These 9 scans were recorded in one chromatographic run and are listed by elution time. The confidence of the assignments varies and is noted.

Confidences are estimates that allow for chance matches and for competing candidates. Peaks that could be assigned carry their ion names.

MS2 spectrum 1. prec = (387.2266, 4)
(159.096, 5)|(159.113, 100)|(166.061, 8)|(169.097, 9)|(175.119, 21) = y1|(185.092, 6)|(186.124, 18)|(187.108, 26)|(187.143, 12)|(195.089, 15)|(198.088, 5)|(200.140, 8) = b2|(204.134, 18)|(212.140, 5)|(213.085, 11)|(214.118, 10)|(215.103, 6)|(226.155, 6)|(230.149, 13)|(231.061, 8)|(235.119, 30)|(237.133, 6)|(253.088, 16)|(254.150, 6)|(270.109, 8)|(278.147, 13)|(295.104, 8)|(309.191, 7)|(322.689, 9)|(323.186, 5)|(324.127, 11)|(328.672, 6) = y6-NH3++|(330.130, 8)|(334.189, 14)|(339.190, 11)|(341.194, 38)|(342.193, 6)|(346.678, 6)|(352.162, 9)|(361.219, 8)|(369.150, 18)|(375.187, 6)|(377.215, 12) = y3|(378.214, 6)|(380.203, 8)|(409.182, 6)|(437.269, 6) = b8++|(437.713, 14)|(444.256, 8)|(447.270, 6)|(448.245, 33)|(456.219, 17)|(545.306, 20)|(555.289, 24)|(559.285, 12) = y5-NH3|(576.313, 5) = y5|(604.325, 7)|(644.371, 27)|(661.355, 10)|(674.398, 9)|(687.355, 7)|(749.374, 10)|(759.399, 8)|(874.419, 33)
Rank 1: AKPVHILNPQATTR - 0.85
Elemental formula: C68H116N22O19 | Backbone bonds with an ion: 5 of 13 | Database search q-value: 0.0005 | Termini: one end was not made by the enzyme | Stretches of unproven order: A1-K2, P3-N8, Q10-A11

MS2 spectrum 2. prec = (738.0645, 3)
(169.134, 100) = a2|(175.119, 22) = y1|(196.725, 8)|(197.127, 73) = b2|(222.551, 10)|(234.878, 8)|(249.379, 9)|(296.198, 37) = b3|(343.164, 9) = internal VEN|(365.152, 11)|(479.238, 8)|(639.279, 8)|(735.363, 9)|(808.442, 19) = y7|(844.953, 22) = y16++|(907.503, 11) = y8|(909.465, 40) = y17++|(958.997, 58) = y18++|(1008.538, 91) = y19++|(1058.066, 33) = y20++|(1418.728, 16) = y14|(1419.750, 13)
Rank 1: PVVVENRPGAASQVATQYVAR - 0.80 or PVVVENRPGGNSFIAAQTVTR - 0.10
Different peptides fit this precursor.

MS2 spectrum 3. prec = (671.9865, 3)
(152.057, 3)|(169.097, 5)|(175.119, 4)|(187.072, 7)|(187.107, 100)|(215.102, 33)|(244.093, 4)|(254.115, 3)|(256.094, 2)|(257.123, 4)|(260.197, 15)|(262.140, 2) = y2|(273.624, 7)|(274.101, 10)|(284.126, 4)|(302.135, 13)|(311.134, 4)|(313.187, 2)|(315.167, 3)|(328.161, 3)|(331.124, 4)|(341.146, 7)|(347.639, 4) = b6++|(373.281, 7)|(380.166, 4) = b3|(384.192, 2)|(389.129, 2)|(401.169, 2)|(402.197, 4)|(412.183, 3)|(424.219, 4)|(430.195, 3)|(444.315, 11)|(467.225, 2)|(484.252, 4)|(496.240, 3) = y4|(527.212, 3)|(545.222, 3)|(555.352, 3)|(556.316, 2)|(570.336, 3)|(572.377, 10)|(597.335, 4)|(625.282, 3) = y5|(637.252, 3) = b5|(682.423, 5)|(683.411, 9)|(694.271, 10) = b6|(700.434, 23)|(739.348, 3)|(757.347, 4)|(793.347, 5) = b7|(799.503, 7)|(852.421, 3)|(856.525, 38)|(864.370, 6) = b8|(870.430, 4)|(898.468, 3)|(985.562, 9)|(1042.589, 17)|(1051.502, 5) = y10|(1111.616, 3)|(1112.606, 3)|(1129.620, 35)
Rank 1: [+57.0215]-HANPC[+57.0215]GVAVGANALEAYDK - 0.35 or H[+57.0215]ANPC[+57.0215]GVAVGANALEAYDK - 0.05
Positional isomers that this scan does not fully resolve.

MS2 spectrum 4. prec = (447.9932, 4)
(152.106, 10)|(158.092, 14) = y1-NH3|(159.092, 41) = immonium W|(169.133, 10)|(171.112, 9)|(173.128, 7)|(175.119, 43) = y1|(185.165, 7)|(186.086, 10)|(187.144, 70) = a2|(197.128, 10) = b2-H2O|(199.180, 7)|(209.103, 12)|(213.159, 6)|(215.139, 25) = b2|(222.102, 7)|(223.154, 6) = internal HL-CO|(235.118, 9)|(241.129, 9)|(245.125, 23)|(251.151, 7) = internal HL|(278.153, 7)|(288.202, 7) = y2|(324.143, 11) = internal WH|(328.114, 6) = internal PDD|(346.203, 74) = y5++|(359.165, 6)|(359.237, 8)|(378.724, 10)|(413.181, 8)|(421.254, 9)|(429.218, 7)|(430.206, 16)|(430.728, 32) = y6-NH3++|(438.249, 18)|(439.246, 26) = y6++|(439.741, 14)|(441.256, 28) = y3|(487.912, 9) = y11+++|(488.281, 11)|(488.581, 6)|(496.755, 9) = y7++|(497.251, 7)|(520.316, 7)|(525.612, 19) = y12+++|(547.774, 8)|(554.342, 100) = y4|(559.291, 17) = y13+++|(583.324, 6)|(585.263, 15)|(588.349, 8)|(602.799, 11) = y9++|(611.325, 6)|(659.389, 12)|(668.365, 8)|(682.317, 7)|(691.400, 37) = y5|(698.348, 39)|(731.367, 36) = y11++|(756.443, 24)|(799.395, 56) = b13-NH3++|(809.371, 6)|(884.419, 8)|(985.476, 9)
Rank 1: LTITRPDDWHLH[+15.9949]LR - 0.90
Elemental formula: C80H125N25O22 | Backbone bonds with an ion: 11 of 13 | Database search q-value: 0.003 | Stretches of unproven order: T4-R5, P6-D7

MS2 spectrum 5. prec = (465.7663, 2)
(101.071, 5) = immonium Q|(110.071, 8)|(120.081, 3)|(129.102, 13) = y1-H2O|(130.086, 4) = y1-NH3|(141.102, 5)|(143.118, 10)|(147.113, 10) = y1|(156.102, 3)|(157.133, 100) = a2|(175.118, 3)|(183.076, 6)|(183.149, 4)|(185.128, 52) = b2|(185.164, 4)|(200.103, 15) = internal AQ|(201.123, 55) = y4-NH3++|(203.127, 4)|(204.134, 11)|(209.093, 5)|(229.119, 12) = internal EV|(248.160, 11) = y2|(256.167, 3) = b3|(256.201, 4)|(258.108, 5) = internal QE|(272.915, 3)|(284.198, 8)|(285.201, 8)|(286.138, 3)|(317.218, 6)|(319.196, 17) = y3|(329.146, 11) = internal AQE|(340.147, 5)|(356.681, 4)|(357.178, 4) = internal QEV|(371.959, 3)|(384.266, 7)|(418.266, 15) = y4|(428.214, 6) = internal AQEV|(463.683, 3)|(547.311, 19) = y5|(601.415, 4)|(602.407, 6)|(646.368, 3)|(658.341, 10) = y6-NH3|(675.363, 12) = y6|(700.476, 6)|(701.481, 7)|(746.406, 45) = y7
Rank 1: ALAQEVATK - 0.99
Elemental formula: C40H71N11O14 | Backbone bonds with an ion: 7 of 8 | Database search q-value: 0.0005 | Termini: one end was not made by the enzyme | Stretches of unproven order: A1-L2

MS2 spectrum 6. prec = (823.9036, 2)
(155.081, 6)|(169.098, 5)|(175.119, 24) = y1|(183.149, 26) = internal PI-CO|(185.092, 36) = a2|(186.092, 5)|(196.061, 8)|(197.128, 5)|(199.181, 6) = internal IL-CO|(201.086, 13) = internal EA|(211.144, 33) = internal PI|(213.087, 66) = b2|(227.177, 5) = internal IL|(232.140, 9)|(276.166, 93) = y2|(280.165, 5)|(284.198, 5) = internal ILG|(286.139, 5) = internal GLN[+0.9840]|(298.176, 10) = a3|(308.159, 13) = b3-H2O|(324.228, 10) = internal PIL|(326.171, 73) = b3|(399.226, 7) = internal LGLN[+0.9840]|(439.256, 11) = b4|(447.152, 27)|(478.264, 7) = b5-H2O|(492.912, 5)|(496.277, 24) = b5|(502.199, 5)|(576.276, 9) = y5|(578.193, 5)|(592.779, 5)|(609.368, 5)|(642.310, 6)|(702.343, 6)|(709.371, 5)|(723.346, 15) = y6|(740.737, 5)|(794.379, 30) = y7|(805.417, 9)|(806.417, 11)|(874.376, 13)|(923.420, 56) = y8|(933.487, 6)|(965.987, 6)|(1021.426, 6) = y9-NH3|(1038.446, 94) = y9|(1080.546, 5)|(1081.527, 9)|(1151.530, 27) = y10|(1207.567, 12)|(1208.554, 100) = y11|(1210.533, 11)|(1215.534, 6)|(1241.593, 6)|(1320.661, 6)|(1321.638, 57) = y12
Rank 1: DPILGLN[+0.9840]EAFNADTR - 0.99
Elemental formula: C71H111N19O26 | Backbone bonds with an ion: 11 of 14 | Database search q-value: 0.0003 | Stretches of unproven order: D1-P2, N11-D13

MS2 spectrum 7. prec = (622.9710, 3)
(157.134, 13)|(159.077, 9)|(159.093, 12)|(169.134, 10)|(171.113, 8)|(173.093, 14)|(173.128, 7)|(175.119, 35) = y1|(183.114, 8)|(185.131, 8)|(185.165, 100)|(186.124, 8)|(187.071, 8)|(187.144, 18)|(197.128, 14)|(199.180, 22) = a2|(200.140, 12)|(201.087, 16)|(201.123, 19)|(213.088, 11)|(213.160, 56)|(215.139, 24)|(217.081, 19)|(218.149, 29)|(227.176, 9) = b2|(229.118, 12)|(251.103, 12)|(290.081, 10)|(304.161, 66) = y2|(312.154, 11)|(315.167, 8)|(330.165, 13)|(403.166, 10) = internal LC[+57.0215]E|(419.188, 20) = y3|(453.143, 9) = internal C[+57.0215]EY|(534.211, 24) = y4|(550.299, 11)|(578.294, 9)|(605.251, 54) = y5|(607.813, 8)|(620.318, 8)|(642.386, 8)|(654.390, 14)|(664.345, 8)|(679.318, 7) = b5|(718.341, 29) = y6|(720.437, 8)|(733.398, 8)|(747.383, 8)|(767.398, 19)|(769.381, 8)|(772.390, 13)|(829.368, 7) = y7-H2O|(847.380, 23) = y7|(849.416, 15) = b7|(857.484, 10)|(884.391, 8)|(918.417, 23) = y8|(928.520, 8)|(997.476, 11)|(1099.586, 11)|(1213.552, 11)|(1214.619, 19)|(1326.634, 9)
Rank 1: ILC[+57.0215]EYLGVAELADDER isolated at M+1 - 0.99
Elemental formula: C80H128N20O29S | Backbone bonds with an ion: 11 of 15 | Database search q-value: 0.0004 | Stretches of unproven order: C3-Y5, L6-G7

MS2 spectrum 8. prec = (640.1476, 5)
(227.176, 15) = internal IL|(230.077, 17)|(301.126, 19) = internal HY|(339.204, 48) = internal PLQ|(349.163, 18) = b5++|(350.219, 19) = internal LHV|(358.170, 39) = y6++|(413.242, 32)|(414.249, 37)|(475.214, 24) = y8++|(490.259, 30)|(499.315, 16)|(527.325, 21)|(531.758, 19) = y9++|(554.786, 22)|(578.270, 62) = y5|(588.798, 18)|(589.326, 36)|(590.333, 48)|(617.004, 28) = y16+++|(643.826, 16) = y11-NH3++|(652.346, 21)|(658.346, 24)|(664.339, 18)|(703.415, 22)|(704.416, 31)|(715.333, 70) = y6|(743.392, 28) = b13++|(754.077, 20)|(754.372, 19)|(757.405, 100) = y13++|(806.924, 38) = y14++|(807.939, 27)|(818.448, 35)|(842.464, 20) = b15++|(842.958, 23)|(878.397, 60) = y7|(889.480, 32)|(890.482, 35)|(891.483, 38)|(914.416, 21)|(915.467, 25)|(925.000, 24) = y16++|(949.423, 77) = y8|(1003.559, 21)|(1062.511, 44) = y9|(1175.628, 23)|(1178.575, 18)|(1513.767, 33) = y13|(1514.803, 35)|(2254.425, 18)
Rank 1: [+57.0215]-LPEHYGALSPILHVVPLQLLAYHTAC[+57.0215]AR - 0.15 or LPEH[+57.0215]YGALSPILHVVPLQLLAYHTAC[+57.0215]AR - 0.15
Positional isomers that this scan does not fully resolve.

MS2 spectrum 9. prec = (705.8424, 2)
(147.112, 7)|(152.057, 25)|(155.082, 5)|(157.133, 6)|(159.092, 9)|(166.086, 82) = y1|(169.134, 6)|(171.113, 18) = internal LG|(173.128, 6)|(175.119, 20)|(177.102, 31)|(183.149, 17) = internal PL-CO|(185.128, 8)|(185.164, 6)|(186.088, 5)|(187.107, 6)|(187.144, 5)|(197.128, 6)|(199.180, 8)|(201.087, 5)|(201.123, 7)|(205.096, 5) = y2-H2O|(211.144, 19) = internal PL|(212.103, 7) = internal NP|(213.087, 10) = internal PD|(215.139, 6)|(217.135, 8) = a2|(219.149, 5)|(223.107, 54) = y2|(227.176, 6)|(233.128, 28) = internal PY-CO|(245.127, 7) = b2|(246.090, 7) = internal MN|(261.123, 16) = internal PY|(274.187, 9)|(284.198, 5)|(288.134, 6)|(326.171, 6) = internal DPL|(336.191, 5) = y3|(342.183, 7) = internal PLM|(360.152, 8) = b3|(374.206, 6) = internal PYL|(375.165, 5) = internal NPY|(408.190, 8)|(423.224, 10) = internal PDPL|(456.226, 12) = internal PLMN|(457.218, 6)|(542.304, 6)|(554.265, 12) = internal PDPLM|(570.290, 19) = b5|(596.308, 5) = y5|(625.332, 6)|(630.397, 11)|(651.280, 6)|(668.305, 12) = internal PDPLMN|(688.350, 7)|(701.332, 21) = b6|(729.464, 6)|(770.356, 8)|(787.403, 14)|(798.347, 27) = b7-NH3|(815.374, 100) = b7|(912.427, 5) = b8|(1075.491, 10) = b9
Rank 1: FPDPLMNPYLGF - 0.99
Elemental formula: C69H95N13O17S | Backbone bonds with an ion: 9 of 11 | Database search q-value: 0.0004 | Termini: one end was not made by the enzyme | Stretches of unproven order: F1-P2, P4-L5

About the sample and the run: Source organism: Cupriavidus metallidurans CH34. Digested with trypsin. Setup: Orbitrap Exploris 480, HCD.